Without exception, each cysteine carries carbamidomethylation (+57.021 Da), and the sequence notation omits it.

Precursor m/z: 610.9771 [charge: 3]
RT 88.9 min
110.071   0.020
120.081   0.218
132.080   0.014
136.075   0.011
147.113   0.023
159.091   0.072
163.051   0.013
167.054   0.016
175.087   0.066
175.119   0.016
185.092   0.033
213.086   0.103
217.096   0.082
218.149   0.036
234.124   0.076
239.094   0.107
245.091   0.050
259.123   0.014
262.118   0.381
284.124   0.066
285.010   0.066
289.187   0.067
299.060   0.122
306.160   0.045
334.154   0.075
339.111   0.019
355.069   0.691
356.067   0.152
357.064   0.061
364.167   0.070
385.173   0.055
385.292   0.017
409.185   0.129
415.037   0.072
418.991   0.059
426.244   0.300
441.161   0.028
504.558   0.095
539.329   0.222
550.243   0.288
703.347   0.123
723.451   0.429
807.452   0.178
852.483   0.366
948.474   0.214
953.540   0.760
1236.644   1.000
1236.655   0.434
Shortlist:
1. FNFWPDATEALLHAAK	99%
Mods: none
Formula: C87H123N21O23
Backbone bonds with an ion: 11 of 15
Protein match: Uncharacterized protein (CHLRE_07g338050v5, A8JCE9)
Location: 274-289
Species: Chlamydomonas reinhardtii
Residues the ladder does not order: F1-N2, P5-A7, A10-L11
Assigned peaks:
y9: 953.540
y12: 1236.655
y7: 723.451
b2: 262.118
y8: 852.483
y4: 426.244
y5: 539.329
immonium F: 120.081
b3: 409.185
int PD: 213.086
a2: 234.124
int FW: 334.154
immonium W: 159.091
y3: 289.187
int PDA: 284.124
int PDAT: 385.173
b2-NH3: 245.091
int FW-CO: 306.160
y2: 218.149
int PD-CO: 185.092
y1: 147.113
immonium H: 110.071

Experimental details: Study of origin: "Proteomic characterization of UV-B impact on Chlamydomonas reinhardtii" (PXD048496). Species of origin: Chlamydomonas reinhardtii. Cells disrupted with glass beads; membrane-enriched pellet solubilized in SDS/Laemmli, stacked in NuPAGE gel, in-gel trypsin digestion; nanoLC-MS/MS on a C18 column with 120-min gradient, Q Exactive HF, label-free. Recorded for this sample: material: cells, membrane-enriched pellet; treatment: UV-B; time: 16 h; medium: High Salt Medium. Digested with trypsin. The measurements were made on Q Exactive HF.